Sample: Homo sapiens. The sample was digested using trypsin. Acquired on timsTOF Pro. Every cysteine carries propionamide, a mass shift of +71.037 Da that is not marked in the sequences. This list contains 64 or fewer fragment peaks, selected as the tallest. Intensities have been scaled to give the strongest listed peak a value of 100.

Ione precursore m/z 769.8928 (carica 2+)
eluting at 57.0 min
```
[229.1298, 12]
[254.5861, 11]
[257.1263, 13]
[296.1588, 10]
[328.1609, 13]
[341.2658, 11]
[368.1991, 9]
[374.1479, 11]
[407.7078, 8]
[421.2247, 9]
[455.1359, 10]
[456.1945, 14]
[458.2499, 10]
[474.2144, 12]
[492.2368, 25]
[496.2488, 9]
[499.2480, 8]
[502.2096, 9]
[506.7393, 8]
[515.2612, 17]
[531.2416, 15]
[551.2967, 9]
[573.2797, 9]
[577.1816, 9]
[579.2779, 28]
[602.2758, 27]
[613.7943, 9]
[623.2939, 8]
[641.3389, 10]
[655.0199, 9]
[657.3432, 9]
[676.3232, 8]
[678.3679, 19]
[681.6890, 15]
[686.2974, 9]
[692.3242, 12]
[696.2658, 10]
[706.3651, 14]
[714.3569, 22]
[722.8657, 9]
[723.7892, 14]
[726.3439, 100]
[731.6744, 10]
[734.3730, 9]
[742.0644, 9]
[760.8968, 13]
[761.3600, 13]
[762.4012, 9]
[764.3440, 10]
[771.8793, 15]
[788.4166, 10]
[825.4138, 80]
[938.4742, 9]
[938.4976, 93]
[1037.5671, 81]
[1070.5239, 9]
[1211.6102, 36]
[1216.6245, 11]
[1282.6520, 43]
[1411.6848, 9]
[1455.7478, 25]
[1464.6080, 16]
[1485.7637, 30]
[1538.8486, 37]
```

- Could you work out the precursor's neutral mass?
  Subtract 1.00728 from the m/z and multiply the result by 2: 1537.771 Da.

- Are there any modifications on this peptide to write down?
  Nope.

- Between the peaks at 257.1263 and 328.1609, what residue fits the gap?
  Here the gap is 71.0346, a match for alanine (A) with its residue mass of 71.0371.

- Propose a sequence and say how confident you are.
  GAQACVLVFSTTDR
Confidence: high
Other candidates: none

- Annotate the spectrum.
  726.3439 y(6)
938.4976 y(8)
1037.5671 y(9)
825.4138 y(7)
1282.6520 y(11)
1211.6102 y(10)
579.2779 y(5)
492.2368 y(4)
714.3569 b(7)
257.1263 b(3)
328.1609 b(4)
474.2144 a(5)
229.1298 a(3)
374.1479 int QAC
502.2096 b(5)

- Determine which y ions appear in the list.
  y4, y5, y6, y7, y8, y9, y10 and y11.

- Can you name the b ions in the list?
  b3, b4, b5 and b7.